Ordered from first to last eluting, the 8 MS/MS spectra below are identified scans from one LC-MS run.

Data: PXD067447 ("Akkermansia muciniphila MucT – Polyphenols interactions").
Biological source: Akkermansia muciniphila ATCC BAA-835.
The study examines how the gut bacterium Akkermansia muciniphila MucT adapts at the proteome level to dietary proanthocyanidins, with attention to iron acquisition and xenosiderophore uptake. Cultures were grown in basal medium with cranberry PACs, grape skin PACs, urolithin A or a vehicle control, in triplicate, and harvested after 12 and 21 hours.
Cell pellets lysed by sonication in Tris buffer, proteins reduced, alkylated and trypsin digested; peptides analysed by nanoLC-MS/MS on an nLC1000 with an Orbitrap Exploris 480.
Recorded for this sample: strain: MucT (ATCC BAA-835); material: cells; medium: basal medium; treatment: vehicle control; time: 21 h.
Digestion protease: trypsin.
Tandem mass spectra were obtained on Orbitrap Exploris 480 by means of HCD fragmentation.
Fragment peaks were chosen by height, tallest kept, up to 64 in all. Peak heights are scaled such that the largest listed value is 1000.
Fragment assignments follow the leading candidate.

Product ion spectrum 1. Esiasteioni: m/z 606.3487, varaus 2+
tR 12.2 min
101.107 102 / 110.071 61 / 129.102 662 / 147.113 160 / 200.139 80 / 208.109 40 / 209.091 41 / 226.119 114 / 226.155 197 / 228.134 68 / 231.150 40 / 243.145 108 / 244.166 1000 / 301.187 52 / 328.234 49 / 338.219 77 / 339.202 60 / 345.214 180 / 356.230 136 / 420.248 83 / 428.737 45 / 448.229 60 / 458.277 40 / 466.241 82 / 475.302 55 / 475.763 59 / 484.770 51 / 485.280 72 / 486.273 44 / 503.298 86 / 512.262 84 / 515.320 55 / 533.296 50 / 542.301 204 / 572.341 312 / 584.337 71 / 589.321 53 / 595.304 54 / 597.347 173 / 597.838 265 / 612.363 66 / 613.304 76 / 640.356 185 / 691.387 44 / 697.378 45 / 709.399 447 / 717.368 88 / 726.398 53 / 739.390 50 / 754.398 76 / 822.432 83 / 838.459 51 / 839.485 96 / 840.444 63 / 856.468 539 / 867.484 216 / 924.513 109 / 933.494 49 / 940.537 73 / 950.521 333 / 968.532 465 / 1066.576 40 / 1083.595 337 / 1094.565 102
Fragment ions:
mz,ion
147.113,y1
244.166,y2
345.214,y3
515.320,y5
572.341,y6
709.399,y7
856.468,y8
428.737,y8^2
485.280,y9^2
1083.595,y10
542.301,y10^2
243.145,b2
356.230,b3
503.298,b4
640.356,b5
697.378,b6
754.398,b7
867.484,b8
968.532,b9
484.770,b9^2
533.296,b10^2
129.102,y1-18
226.155,y2-18
691.387,y7-18
838.459,y8-18
1066.576,y10-17
226.119,b2-17
338.219,b3-18
339.202,b3-17
486.273,b4-17
950.521,b9-18
475.763,b9-18^2
101.107,a1
328.234,a3
475.302,a4
612.363,a5
839.485,a8
940.537,a9
597.347,precursor-18^2
597.838,precursor-17^2
200.139,internal NI-28
228.134,internal NI
512.262,internal NIFH
110.071,imm H
Proposed peptide: KNIFHGGITPK 0.99
Precursor mass error: +0.5 ppm
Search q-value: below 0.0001

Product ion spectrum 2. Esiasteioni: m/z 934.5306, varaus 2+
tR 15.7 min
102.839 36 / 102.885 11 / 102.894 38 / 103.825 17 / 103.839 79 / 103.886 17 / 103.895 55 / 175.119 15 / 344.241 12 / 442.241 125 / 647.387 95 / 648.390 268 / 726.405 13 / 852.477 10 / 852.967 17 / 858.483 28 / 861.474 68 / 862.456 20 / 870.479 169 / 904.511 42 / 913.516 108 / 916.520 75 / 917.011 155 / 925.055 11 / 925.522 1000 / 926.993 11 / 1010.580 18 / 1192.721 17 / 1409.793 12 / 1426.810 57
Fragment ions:
mz,ion
858.483,y8
1426.810,y13
442.241,b4
1010.580,b9
726.405,b13^2
861.474,b16^2
1409.793,y13-17
852.477,b16-18^2
852.967,b16-17^2
925.522,precursor-18^2
Proposed peptide: RVADRLIGEGRVEVNGK 0.90
Precursor mass error: +4.2 ppm
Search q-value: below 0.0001

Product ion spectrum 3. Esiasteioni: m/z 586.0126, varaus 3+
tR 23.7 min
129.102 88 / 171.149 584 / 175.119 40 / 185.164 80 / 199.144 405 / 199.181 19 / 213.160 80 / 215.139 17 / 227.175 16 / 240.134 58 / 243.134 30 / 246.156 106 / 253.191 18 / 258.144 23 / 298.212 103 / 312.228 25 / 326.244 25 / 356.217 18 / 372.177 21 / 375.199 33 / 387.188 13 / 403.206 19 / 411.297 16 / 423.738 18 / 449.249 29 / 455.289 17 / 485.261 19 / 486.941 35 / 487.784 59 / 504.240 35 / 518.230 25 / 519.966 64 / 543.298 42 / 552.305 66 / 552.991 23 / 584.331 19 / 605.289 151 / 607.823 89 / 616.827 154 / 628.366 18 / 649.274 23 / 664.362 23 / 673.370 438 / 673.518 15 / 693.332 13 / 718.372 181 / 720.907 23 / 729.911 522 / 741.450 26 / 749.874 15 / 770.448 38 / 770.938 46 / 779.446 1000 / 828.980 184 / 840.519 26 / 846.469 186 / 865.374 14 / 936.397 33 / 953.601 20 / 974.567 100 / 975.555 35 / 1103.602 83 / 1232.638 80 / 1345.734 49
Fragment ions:
mz,ion
175.119,y1
246.156,y2
375.199,y3
504.240,y4
605.289,y5
718.372,y6
846.469,y7
423.738,y7^2
974.567,y8
487.784,y8^2
1103.602,y9
552.305,y9^2
1232.638,y10
616.827,y10^2
1345.734,y11
673.370,y11^2
729.911,y12^2
486.941,y12^3
779.446,y13^2
519.966,y13^3
828.980,y14^2
552.991,y14^3
199.144,b2
298.212,b3
411.297,b4
543.298,y9-18^2
607.823,y10-18^2
664.362,y11-18^2
720.907,y12-18^2
770.448,y13-18^2
770.938,y13-17^2
171.149,a2
185.164,internal VL-28
199.181,internal LL-28
213.160,internal VL
215.139,internal LT
227.175,internal LL
240.134,internal EK-18
243.134,internal LE
258.144,internal EK
312.228,internal VVL
326.244,internal VLL
356.217,internal LLE
372.177,internal LEE
387.188,internal EEK
455.289,internal VLLE
485.261,internal LLEE
Proposed peptide: VVVLLEEKKLTEEAR 0.99
Precursor mass error: +1.0 ppm
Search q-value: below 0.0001

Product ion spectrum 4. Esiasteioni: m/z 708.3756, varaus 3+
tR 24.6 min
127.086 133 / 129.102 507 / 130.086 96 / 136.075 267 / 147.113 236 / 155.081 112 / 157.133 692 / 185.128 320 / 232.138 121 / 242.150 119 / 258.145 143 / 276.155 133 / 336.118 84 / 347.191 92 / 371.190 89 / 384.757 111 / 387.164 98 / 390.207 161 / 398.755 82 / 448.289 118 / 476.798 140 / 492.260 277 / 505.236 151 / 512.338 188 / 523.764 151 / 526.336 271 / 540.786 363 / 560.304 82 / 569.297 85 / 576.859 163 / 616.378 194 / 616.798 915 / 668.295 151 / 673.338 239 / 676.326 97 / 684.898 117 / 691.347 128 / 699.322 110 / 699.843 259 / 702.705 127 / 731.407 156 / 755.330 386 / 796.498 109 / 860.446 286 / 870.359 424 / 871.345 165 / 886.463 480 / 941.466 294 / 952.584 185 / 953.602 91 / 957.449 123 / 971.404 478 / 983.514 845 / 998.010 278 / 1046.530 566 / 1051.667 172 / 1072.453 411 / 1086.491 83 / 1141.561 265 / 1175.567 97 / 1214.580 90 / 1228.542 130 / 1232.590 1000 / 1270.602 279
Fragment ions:
mz,ion
390.207,y3
505.236,y4
668.295,y5
755.330,y6
870.359,y7
971.404,y8
1072.453,y9
1228.542,y11
941.466,y17^2
998.010,y18^2
796.498,b7
398.755,b7^2
448.289,b8^2
952.584,b9
476.798,b9^2
1051.667,b10
526.336,b10^2
576.859,b11^2
684.898,b13^2
702.705,precursor-17^3
258.145,internal GVT
136.075,imm Y
Proposed peptide: KLGDRLIVGVTTDSYDQSR 0.99
Precursor mass error: +1.5 ppm
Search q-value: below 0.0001
Probable second peptide in the scan: AIGEWEDRLAEK, charge 2, m/z 708.86; its peaks: y1 147.113, b2 185.128, b3 242.150, y2 276.155, y3 347.191, b4 371.190, y5 616.378, y6 731.407, y7 860.446, y8 1046.530, b10 1141.561, y9 1175.567, y10 1232.590, b11 1270.602

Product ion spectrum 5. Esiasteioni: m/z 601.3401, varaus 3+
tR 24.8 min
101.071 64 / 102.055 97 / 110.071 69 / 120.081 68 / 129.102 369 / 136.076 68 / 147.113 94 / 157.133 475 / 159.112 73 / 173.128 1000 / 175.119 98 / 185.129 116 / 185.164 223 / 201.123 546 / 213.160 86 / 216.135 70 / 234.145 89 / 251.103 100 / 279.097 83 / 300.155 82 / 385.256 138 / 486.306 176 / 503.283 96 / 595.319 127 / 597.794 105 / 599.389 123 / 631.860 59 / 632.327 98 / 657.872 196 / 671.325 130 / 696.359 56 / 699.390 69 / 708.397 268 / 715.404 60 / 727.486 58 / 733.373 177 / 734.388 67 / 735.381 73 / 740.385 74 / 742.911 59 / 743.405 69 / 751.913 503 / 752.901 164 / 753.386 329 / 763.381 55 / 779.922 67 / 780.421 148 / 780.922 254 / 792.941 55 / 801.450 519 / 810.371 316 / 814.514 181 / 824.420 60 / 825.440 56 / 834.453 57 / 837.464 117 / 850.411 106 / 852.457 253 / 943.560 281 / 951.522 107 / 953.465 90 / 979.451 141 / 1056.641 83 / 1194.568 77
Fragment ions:
mz,ion
175.119,y1
385.256,y3
486.306,y4
599.389,y5
727.486,y6
814.514,y7
943.560,y8
1056.641,y9
657.872,y12^2
708.397,y13^2
751.913,y14^2
801.450,y15^2
201.123,b2
632.327,b7
699.390,y13-18^2
742.911,y14-18^2
743.405,y14-17^2
792.941,y15-17^2
173.128,a2
216.135,internal SK
102.055,imm E
Proposed peptide: TVVSTGSNIESKITPLR 0.99
Precursor mass error: +2.2 ppm
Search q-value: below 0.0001

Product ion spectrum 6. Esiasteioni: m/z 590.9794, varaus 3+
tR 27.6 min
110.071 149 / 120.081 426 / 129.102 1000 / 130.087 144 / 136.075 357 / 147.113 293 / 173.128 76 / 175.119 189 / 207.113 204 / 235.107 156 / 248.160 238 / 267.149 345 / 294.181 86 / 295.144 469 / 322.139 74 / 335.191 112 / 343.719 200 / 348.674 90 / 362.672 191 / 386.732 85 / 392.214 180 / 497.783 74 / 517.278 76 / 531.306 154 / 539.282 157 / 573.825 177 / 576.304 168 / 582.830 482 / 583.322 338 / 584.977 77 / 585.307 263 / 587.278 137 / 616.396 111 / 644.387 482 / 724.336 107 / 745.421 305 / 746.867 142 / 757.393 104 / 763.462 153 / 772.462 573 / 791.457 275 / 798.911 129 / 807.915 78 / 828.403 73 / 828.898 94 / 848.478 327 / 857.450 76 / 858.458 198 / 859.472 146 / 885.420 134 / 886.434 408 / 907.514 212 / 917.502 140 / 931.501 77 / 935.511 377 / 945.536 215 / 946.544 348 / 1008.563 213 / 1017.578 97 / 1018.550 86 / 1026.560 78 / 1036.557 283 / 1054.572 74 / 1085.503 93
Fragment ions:
mz,ion
175.119,y1
343.719,y5^2
757.393,y12^2
587.278,b5
724.336,b6
362.672,b6^2
1085.503,b9
798.911,b13^2
931.501,y7-17
584.977,precursor-18^3
585.307,precursor-17^3
110.071,imm H
120.081,imm F
Proposed peptide: TREAEHVFDELLRR 0.90
Precursor mass error: -0.5 ppm
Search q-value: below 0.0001
Probable second peptide in the scan: RFGVALFGSTK, charge 2, m/z 591.84; its peaks: y1 147.113, y2 248.160, y3 335.191, y4 392.214, b5 531.306, y5 539.282, b6 644.387, b7 791.457, b8 848.478, b9 935.511, y10 1026.560, b10 1036.557

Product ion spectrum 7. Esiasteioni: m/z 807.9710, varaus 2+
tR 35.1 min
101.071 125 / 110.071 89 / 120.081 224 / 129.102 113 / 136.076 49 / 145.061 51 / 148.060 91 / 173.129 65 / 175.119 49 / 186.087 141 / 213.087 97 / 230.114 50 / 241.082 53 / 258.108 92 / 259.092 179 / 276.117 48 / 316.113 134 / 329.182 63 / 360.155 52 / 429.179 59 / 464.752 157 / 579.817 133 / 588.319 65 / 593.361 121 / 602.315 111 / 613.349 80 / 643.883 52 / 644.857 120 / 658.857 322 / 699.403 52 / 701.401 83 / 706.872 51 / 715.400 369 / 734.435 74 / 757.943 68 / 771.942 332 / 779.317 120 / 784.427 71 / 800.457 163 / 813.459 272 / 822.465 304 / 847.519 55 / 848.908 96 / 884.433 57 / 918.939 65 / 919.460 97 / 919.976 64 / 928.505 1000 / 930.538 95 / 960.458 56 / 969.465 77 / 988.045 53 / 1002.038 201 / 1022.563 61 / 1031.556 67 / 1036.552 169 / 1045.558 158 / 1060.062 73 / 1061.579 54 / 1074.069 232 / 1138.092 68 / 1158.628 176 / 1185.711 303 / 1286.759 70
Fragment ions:
mz,ion
175.119,y1
734.435,y6
847.519,y7
1185.711,y10
593.361,y10^2
1286.759,y11
643.883,y11^2
329.182,b3
699.403,y12-17^2
173.129,a2
101.071,imm Q
120.081,imm F
Proposed peptide: SIQTPLQLGNFLKR 0.90
Precursor mass error: +1.3 ppm
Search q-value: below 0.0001

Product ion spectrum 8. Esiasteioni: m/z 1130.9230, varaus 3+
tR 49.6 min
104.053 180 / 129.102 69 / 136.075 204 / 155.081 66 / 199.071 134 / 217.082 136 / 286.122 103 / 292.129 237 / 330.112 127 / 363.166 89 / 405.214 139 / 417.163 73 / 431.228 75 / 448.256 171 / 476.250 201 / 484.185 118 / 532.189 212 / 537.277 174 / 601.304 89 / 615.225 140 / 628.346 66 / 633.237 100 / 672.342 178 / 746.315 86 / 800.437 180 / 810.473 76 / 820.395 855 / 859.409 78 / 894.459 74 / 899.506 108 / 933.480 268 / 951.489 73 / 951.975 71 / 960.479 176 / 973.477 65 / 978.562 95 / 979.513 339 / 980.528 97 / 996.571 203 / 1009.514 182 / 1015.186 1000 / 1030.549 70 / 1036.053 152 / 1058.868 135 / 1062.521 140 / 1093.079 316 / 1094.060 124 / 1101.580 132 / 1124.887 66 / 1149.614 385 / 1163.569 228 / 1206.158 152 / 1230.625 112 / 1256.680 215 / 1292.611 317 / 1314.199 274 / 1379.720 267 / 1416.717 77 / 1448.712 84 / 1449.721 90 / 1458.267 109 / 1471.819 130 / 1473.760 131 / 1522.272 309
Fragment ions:
mz,ion
537.277,y5
820.395,y8
933.480,y9
1062.521,y10
1163.569,y11
1292.611,y12
1448.712,y14
960.479,y18^2
1458.267,y28^2
292.129,b3
405.214,b4
476.250,b5
1471.819,b15
448.256,a5
363.166,internal ASFG
628.346,internal PLFNGV
136.075,imm Y
1449.721,y14 M+1
Proposed peptide: GAYLAPTDALKLASVPLFNGVETELPADASFGR 0.90
Precursor mass error: -1.0 ppm
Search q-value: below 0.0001
Probable second peptide in the scan: ESMPGMMDTILNLGLNEKSVEAMVKATNNPR, charge 3, m/z 1130.89; its peaks: b2 217.082, y5 601.304, b6 633.237, y6 672.342, y7 800.437, y8 899.506, y9 1030.549, y10 1101.580, y11 1230.625, y13 1416.717